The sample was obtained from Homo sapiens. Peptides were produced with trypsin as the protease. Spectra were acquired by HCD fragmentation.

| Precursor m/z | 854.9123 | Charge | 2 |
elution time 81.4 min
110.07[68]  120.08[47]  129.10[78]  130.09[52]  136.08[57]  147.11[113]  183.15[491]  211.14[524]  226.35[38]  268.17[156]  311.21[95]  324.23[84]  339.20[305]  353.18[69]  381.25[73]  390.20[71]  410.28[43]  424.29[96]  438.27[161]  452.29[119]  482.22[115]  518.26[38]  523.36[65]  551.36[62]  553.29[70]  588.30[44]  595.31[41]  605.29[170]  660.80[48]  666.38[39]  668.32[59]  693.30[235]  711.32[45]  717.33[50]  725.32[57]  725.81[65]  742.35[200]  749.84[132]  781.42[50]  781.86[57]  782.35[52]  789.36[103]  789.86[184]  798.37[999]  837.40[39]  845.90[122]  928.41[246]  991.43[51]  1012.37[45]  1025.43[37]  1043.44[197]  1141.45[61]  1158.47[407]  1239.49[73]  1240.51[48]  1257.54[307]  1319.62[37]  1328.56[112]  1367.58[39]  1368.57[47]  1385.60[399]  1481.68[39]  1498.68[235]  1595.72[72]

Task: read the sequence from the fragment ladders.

The 2+ precursor ion, m/z 854.9123, has neutral mass 1707.810 Da.

From the C-terminus, the y series, with water plus one proton (19.018) as its origin:
y1 147.11: +128.09 = K
y3 390.20: +243.09 = tentatively D + Q, or E + N, or G + W, order unknown
y4 518.26: +128.06 = Q
y5 605.29: +87.03 = S
y6 742.35: +137.06 = H
y 928.41: +186.06 = tentatively W, or A + D, or E + G, order unknown
y 1043.44: +115.03 = D
y 1158.47: +115.03 = D
y 1257.54: +99.07 = V
y 1328.56: +71.02 = A
y 1385.60: +57.04 = G
y 1498.68: +113.08 = L/I
y 1595.72: +97.04 = P
From the last y ion up to MH+: 113.10 = L/I

The b ions, taken from the N-terminus, build up from a proton (1.007):
b2 211.14: +210.13 = tentatively L/I + P, order unknown
b3 324.23: +113.09 = L/I
b4 381.25: +57.02 = G
b5 452.29: +71.04 = A
b6 551.36: +99.07 = V
b7 666.38: +115.02 = D
b 1319.62: +653.24 = an unread stretch
Subtracting water and the last b ion from MH+: 371.19 = an unread stretch

Sequence with mass gaps: LPLGAVDD<186.06>HSQ<243.09>K. I and L are not distinguished.

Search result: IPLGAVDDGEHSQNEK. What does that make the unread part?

186.06 Da is GE, whose residues add up to 186.064.
243.09 Da is NE, whose residues add up to 243.086.
Peptide mass: 1707.806 Da (calculated).

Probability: 0.99
Annotation: 110.07 imm. H | 129.10 y1-H2O | 130.09 y1-NH3 | 147.11 y1 | 183.15 a2 | 211.14 b2 | 268.17 internal-PLG | 324.23 b3 | 339.20 internal-PLGA | 381.25 b4 | 390.20 y3 | 424.29 a5 | 438.27 internal-PLGAV | 452.29 b5 | 518.26 y4 | 523.36 a6 | 551.36 b6 | 605.29 y5 | 666.38 b7 | 693.30 y13++ | 717.33 b14++ | 725.32 y6-NH3 | 742.35 y6 | 749.84 y14++ | 781.86 b15++ | 789.36 y15-H2O++ | 789.86 y15-NH3++ | 798.37 y15++ | 845.90 prec-H2O++ | 928.41 y8 | 1025.43 y9-H2O | 1043.44 y9 | 1141.45 y10-NH3 | 1158.47 y10 | 1240.51 y11-NH3 | 1257.54 y11 | 1319.62 b13 | 1328.56 y12 | 1367.58 y13-H2O | 1368.57 y13-NH3 | 1385.60 y13 | 1498.68 y14 | 1595.72 y15